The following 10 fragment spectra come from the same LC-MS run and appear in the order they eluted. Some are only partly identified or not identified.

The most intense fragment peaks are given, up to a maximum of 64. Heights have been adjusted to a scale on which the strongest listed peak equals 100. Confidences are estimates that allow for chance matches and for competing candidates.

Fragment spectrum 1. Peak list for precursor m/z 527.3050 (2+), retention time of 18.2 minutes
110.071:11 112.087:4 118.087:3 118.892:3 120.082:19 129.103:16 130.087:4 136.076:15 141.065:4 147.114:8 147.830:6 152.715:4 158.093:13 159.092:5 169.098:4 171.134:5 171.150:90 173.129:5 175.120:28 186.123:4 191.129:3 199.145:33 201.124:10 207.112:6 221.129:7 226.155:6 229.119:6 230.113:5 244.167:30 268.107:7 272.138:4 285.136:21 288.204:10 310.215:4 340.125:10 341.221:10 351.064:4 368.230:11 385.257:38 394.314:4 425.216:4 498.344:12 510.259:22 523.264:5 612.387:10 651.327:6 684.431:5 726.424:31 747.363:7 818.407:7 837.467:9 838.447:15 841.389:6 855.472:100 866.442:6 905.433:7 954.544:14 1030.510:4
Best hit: VVENNLPLR (prob. 0.99)
Assignments:
110.071 11 unknown
112.087 4 Imm-R-17
118.087 3 unknown
118.892 3 unknown
120.082 19 unknown
129.103 16 unknown
130.087 4 unknown
136.076 15 unknown
141.065 4 unknown
147.114 8 unknown
147.830 6 unknown
152.715 4 unknown
158.093 13 y1-17
159.092 5 unknown
169.098 4 unknown
171.134 5 unknown
171.150 90 a2
173.129 5 unknown
175.120 28 y1
186.123 4 unknown
191.129 3 unknown
199.145 33 b2
201.124 10 int. VE-28
207.112 6 unknown
221.129 7 unknown
226.155 6 unknown
229.119 6 int. VE
230.113 5 unknown
244.167 30 unknown
268.107 7 unknown
272.138 4 unknown
285.136 21 unknown
288.204 10 y2
310.215 4 unknown
340.125 10 unknown
341.221 10 unknown
351.064 4 unknown
368.230 11 y3-17
385.257 38 y3
394.314 4 unknown
425.216 4 unknown
498.344 12 y4
510.259 22 unknown
523.264 5 unknown
612.387 10 y5
651.327 6 unknown
684.431 5 unknown
726.424 31 y6
747.363 7 unknown
818.407 7 unknown
837.467 9 y7-18
838.447 15 y7-17
841.389 6 unknown
855.472 100 y7
866.442 6 unknown
905.433 7 unknown
954.544 14 y8
1030.510 4 unknown

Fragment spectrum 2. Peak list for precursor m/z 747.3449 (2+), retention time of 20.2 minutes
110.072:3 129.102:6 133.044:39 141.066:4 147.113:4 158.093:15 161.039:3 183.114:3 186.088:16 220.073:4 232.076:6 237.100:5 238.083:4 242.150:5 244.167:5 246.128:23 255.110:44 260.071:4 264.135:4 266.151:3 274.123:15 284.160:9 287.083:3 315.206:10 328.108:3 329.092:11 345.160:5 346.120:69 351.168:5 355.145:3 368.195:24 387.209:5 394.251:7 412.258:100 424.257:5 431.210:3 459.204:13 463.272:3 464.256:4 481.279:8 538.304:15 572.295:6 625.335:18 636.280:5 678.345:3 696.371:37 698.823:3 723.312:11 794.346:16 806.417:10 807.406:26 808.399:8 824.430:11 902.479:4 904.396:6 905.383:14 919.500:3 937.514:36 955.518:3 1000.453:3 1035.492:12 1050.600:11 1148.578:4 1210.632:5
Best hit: NAC[+57.0215]ILQASGS[+79.9663]PPAK (prob. 0.99)
Assignments:
110.072 3 unknown
129.102 6 y1-18
133.044 39 Imm-C(cam)
141.066 4 unknown
147.113 4 y1
158.093 15 a2
161.039 3 unknown
183.114 3 unknown
186.088 16 b2
220.073 4 unknown
232.076 6 int. AC[+57.0215]
237.100 5 unknown
238.083 4 unknown
242.150 5 int. LQ
244.167 5 unknown
246.128 23 int. C[+57.0215]I-28
255.110 44 unknown
260.071 4 unknown
264.135 4 unknown
266.151 3 int. PPA
274.123 15 int. C[+57.0215]I
284.160 9 unknown
287.083 3 unknown
315.206 10 y3
328.108 3 b3-18
329.092 11 b3-17
345.160 5 int. AC[+57.0215]I
346.120 69 b3
351.168 5 unknown
355.145 3 unknown
368.195 24 unknown
387.209 5 int. C[+57.0215]IL
394.251 7 unknown
412.258 100 y4
424.257 5 unknown
431.210 3 a4
459.204 13 b4
463.272 3 unknown
464.256 4 unknown
481.279 8 y5-98
538.304 15 y6-98
572.295 6 b5
625.335 18 y7-98
636.280 5 y6
678.345 3 unknown
696.371 37 y8-98
698.823 3 unknown
723.312 11 y7
794.346 16 y8
806.417 10 unknown
807.406 26 unknown
808.399 8 unknown
824.430 11 y9-98
902.479 4 unknown
904.396 6 y9-18
905.383 14 y9-17
919.500 3 unknown
937.514 36 y10-98
955.518 3 unknown
1000.453 3 unknown
1035.492 12 y10
1050.600 11 y11-98
1148.578 4 y11
1210.632 5 y12-98

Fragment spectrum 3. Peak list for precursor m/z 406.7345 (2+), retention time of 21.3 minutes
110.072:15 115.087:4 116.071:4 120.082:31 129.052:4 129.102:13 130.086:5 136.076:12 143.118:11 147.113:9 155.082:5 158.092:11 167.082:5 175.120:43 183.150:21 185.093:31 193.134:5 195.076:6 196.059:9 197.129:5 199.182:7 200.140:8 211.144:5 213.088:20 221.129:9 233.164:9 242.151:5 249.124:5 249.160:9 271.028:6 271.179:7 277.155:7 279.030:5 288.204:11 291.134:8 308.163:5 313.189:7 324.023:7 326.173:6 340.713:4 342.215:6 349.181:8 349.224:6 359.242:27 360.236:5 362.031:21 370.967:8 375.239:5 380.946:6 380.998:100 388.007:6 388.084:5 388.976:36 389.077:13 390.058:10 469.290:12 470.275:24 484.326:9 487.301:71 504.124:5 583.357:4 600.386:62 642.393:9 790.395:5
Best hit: DPLQALR (prob. 0.98)
Assignments:
110.072 15 unknown
115.087 4 unknown
116.071 4 unknown
120.082 31 unknown
129.052 4 unknown
129.102 13 unknown
130.086 5 unknown
136.076 12 unknown
143.118 11 unknown
147.113 9 unknown
155.082 5 unknown
158.092 11 y1-17
167.082 5 unknown
175.120 43 y1
183.150 21 unknown
185.093 31 a2
193.134 5 unknown
195.076 6 b2-18
196.059 9 unknown
197.129 5 unknown
199.182 7 unknown
200.140 8 unknown
211.144 5 unknown
213.088 20 b2
221.129 9 unknown
233.164 9 unknown
242.151 5 unknown
249.124 5 unknown
249.160 9 unknown
271.028 6 unknown
271.179 7 y2-17
277.155 7 unknown
279.030 5 unknown
288.204 11 y2
291.134 8 unknown
308.163 5 b3-18
313.189 7 int. LQA
324.023 7 unknown
326.173 6 b3
340.713 4 y6-17(2+)
342.215 6 y3-17
349.181 8 unknown
349.224 6 y6(2+)
359.242 27 y3
360.236 5 unknown
362.031 21 unknown
370.967 8 unknown
375.239 5 unknown
380.946 6 unknown
380.998 100 unknown
388.007 6 unknown
388.084 5 unknown
388.976 36 unknown
389.077 13 unknown
390.058 10 unknown
469.290 12 y4-18
470.275 24 y4-17
484.326 9 unknown
487.301 71 y4
504.124 5 unknown
583.357 4 y5-17
600.386 62 y5
642.393 9 unknown
790.395 5 unknown

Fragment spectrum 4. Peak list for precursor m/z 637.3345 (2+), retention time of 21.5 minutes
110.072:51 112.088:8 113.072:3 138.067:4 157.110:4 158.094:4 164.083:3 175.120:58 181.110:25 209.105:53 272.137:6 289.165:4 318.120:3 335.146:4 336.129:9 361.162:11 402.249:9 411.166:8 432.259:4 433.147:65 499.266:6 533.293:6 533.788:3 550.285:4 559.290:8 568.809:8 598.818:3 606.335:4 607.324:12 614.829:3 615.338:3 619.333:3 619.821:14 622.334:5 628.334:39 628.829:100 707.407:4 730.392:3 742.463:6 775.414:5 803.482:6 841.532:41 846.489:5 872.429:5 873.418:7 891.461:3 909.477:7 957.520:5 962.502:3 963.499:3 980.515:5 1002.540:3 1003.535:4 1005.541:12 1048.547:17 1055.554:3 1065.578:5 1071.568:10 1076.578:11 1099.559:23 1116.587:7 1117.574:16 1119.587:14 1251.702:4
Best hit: HASDVLLNLNR, carrying a sodium ion in place of a proton (+21.982 Da) at an undetermined site (prob. 0.90)
Assignments:
110.072 51 Imm-H
112.088 8 Imm-R-17
113.072 3 unknown
138.067 4 unknown
157.110 4 y1-18
158.094 4 y1-17
164.083 3 unknown
175.120 58 y1
181.110 25 a2
209.105 53 b2
272.137 6 y2-17
289.165 4 y2
318.120 3 unknown
335.146 4 unknown
336.129 9 unknown
361.162 11 unknown
402.249 9 y3
411.166 8 unknown
432.259 4 unknown
433.147 65 b4
499.266 6 y4-17
533.293 6 y9(2+)
533.788 3 unknown
550.285 4 b10(2+)
559.290 8 unknown
568.809 8 y10(2+)
598.818 3 unknown
606.335 4 unknown
607.324 12 unknown
614.829 3 unknown
615.338 3 unknown
619.333 3 unknown
619.821 14 unknown
622.334 5 unknown
628.334 39 precursor-18(2+)
628.829 100 precursor-17(2+)
707.407 4 unknown
730.392 3 unknown
742.463 6 y6
775.414 5 unknown
803.482 6 unknown
841.532 41 y7
846.489 5 unknown
872.429 5 b8
873.418 7 unknown
891.461 3 unknown
909.477 7 unknown
957.520 5 unknown
962.502 3 unknown
963.499 3 unknown
980.515 5 unknown
1002.540 3 unknown
1003.535 4 unknown
1005.541 12 unknown
1048.547 17 y9-17
1055.554 3 unknown
1065.578 5 y9
1071.568 10 a10
1076.578 11 unknown
1099.559 23 b10
1116.587 7 unknown
1117.574 16 unknown
1119.587 14 y10-17
1251.702 4 unknown

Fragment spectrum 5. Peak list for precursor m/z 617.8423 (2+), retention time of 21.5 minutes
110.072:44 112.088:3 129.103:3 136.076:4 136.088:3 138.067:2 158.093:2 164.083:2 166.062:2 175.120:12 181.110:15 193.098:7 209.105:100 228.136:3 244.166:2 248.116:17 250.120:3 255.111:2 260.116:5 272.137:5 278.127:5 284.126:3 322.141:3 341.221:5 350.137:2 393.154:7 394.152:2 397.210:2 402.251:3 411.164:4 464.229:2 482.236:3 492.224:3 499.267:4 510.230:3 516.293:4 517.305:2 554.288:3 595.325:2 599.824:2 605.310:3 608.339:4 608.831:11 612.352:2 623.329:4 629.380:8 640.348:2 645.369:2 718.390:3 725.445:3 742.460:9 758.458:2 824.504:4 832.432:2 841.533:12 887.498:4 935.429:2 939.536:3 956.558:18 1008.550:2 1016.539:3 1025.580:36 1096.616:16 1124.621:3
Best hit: M[+15.9949]TSRLRALGGR via the M+1 peak (prob. 0.30); alternatively anything else (prob. 0.70)
Assignments:
110.072 44 unknown
112.088 3 Imm-R-17
129.103 3 unknown
136.076 4 unknown
136.088 3 unknown
138.067 2 unknown
158.093 2 y1-17
164.083 2 unknown
166.062 2 unknown
175.120 12 y1
181.110 15 unknown
193.098 7 unknown
209.105 100 unknown
228.136 3 unknown
244.166 2 unknown
248.116 17 unknown
250.120 3 unknown
255.111 2 unknown
260.116 5 unknown
272.137 5 y3-17
278.127 5 unknown
284.126 3 unknown
322.141 3 unknown
341.221 5 unknown
350.137 2 unknown
393.154 7 unknown
394.152 2 unknown
397.210 2 unknown
402.251 3 y4
411.164 4 unknown
464.229 2 a4
482.236 3 unknown
492.224 3 b4
499.267 4 unknown
510.230 3 unknown
516.293 4 unknown
517.305 2 unknown
554.288 3 unknown
595.325 2 unknown
599.824 2 unknown
605.310 3 b5
608.339 4 precursor-18(2+)
608.831 11 precursor-17(2+)
612.352 2 y6-17
623.329 4 unknown
629.380 8 y6
640.348 2 unknown
645.369 2 unknown
718.390 3 unknown
725.445 3 y7-17
742.460 9 y7
758.458 2 unknown
824.504 4 unknown
832.432 2 b7
841.533 12 unknown
887.498 4 unknown
935.429 2 unknown
939.536 3 unknown
956.558 18 unknown
1008.550 2 unknown
1016.539 3 unknown
1025.580 36 unknown
1096.616 16 unknown
1124.621 3 unknown

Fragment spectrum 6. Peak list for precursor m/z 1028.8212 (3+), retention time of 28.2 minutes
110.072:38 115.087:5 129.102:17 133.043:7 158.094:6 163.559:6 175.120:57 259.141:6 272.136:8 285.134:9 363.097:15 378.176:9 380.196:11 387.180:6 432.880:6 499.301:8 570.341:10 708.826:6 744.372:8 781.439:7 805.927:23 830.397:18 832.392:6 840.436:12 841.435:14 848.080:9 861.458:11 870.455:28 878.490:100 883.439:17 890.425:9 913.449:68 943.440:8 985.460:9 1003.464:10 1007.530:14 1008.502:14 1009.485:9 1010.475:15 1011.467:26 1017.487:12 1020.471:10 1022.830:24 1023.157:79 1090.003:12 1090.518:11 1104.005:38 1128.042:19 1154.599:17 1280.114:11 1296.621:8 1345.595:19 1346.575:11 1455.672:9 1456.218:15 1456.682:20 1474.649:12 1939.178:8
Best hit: unidentified

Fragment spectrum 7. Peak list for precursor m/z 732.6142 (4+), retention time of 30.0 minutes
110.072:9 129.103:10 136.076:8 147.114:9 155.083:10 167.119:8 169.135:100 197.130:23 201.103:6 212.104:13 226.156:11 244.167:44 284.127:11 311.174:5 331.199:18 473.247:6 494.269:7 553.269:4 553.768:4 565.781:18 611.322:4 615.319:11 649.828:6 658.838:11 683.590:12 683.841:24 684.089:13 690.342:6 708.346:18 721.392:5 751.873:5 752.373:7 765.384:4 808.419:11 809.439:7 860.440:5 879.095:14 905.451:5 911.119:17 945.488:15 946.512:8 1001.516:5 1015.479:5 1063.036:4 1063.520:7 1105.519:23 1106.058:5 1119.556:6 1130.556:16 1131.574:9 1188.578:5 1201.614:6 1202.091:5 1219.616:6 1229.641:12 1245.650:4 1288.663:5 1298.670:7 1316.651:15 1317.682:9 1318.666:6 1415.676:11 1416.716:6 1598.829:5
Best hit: PVPGEYSRPTLEVSPNVC[+57.0215]HSNIYSPK (prob. 0.90)
Assignments:
110.072 9 Imm-H
129.103 10 y1-18
136.076 8 Imm-Y
147.114 9 y1
155.083 10 int. PG
167.119 8 unknown
169.135 100 a2
197.130 23 b2
201.103 6 unknown
212.104 13 int. PN
226.156 11 y2-18
244.167 44 y2
284.127 11 int. PGE
311.174 5 int. PNV
331.199 18 y3
473.247 6 y8(2+)
494.269 7 y4
553.269 4 y9(2+)
553.768 4 y9(2+) 13C
565.781 18 unknown
611.322 4 unknown
615.319 11 unknown
649.828 6 unknown
658.838 11 unknown
683.590 12 y24(4+)
683.841 24 y24(4+) 13C
684.089 13 y24(4+) 13C2
690.342 6 unknown
708.346 18 y12(2+)
721.392 5 y6
751.873 5 unknown
752.373 7 unknown
765.384 4 unknown
808.419 11 y7
809.439 7 unknown
860.440 5 unknown
879.095 14 unknown
905.451 5 unknown
911.119 17 y24(3+)
945.488 15 y8
946.512 8 unknown
1001.516 5 unknown
1015.479 5 unknown
1063.036 4 unknown
1063.520 7 unknown
1105.519 23 y9
1106.058 5 unknown
1119.556 6 unknown
1130.556 16 unknown
1131.574 9 unknown
1188.578 5 unknown
1201.614 6 unknown
1202.091 5 unknown
1219.616 6 unknown
1229.641 12 unknown
1245.650 4 unknown
1288.663 5 unknown
1298.670 7 unknown
1316.651 15 unknown
1317.682 9 unknown
1318.666 6 unknown
1415.676 11 y12
1416.716 6 unknown
1598.829 5 unknown

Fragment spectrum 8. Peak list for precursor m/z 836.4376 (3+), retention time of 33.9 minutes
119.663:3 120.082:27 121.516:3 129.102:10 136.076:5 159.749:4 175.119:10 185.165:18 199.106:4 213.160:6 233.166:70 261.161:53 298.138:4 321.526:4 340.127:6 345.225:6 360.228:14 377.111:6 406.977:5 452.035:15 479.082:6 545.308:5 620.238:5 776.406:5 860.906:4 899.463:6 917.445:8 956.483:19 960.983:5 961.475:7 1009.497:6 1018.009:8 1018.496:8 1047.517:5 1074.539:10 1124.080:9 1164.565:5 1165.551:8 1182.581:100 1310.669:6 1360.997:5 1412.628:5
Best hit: FIVLNSLNQN[-17.0265]AKPEGPEQAELGR (prob. 0.35); alternatively FIVLNSLN[-17.0265]QNAKPEGPEQAELGR (prob. 0.35); alternatively anything else (prob. 0.30)
Localization is not certain.
Assignments for the first candidate:
119.663 3 unknown
120.082 27 Imm-F
121.516 3 unknown
129.102 10 unknown
136.076 5 unknown
159.749 4 unknown
175.119 10 y1
185.165 18 int. IV-28
199.106 4 unknown
213.160 6 int. IV
233.166 70 a2
261.161 53 b2
298.138 4 unknown
321.526 4 unknown
340.127 6 int. NQN[-17.0265]
345.225 6 y3
360.228 14 b3
377.111 6 unknown
406.977 5 unknown
452.035 15 unknown
479.082 6 unknown
545.308 5 y5
620.238 5 unknown
776.406 5 b14(2+)
860.906 4 y16(2+)
899.463 6 y8
917.445 8 y17(2+)
956.483 19 y9
960.983 5 y18(2+)
961.475 7 unknown
1009.497 6 y19-17(2+)
1018.009 8 y19(2+)
1018.496 8 unknown
1047.517 5 unknown
1074.539 10 y20(2+)
1124.080 9 y21(2+)
1164.565 5 y11-18
1165.551 8 y11-17
1182.581 100 y11
1310.669 6 y12
1360.997 5 unknown
1412.628 5 unknown

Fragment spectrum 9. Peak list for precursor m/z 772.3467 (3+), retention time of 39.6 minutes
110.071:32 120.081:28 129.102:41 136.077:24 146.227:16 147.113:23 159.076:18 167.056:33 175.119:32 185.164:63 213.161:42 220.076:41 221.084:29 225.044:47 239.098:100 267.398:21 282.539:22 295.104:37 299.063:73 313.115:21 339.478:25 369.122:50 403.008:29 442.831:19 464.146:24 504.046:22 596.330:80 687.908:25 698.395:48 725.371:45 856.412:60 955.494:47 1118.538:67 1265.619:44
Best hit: C[+57.0215]SDTSVIGTEFYVMEHVQGR (prob. 0.90)
Assignments:
110.071 32 Imm-H
120.081 28 Imm-F
129.102 41 unknown
136.077 24 Imm-Y
146.227 16 unknown
147.113 23 unknown
159.076 18 unknown
167.056 33 unknown
175.119 32 y1
185.164 63 unknown
213.161 42 unknown
220.076 41 a2
221.084 29 unknown
225.044 47 unknown
239.098 100 unknown
267.398 21 unknown
282.539 22 unknown
295.104 37 unknown
299.063 73 unknown
313.115 21 unknown
339.478 25 unknown
369.122 50 unknown
403.008 29 unknown
442.831 19 unknown
464.146 24 b4
504.046 22 unknown
596.330 80 y5
687.908 25 unknown
698.395 48 unknown
725.371 45 y6
856.412 60 y7
955.494 47 y8
1118.538 67 y9
1265.619 44 y10

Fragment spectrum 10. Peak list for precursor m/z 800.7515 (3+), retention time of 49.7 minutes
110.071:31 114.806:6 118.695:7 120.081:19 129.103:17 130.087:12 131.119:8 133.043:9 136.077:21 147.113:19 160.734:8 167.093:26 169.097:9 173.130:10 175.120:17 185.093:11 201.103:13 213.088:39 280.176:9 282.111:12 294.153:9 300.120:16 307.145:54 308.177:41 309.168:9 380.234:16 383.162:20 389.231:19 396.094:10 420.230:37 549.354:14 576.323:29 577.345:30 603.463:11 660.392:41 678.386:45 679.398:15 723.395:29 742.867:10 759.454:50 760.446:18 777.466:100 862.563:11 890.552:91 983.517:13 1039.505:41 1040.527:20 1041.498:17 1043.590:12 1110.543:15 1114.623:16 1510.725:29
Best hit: [+57.0215]-HLVGLTVIPDSTAGC[+57.0215]VFGVIC[+57.0215]K (prob. 0.40); alternatively H[+57.0215]LVGLTVIPDSTAGC[+57.0215]VFGVIC[+57.0215]K (prob. 0.35); alternatively anything else (prob. 0.25)
Localization is not certain.
Assignments for the first candidate:
110.071 31 Imm-H
114.806 6 unknown
118.695 7 unknown
120.081 19 Imm-F
129.103 17 y1-18
130.087 12 y1-17
131.119 8 unknown
133.043 9 Imm-C(cam)
136.077 21 unknown
147.113 19 y1
160.734 8 unknown
167.093 26 a1
169.097 9 unknown
173.130 10 unknown
175.120 17 unknown
185.093 11 int. PD-28
201.103 13 unknown
213.088 39 int. PD
280.176 9 a2
282.111 12 int. PDS-18
294.153 9 unknown
300.120 16 int. PDS
307.145 54 y2
308.177 41 b2
309.168 9 unknown
380.234 16 b7-18(2+)
383.162 20 unknown
389.231 19 b7(2+)
396.094 10 unknown
420.230 37 y3
549.354 14 a5
576.323 29 y5
577.345 30 b5
603.463 11 unknown
660.392 41 b6-18
678.386 45 b6
679.398 15 unknown
723.395 29 y6
742.867 10 unknown
759.454 50 b7-18
760.446 18 unknown
777.466 100 b7
862.563 11 unknown
890.552 91 b8
983.517 13 unknown
1039.505 41 y9
1040.527 20 unknown
1041.498 17 unknown
1043.590 12 unknown
1110.543 15 y10
1114.623 16 unknown
1510.725 29 y14

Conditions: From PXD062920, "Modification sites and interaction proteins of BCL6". The sample material stems from Homo sapiens. The study maps post-translational modification sites of the transcriptional repressor BCL6 and identifies its interacting proteins. BCL6 immunocomplexes were separated by gel, and the BCL6 band was excised and analysed by mass spectrometry. Sample details: material: BCL6 immunocomplex gel band; extract: BCL6 immunoprecipitation, in-gel trypsin digest; treatment: bait: BCL6. The peptides result from digestion with trypsin. These are HCD spectra acquired on Orbitrap Fusion Lumos.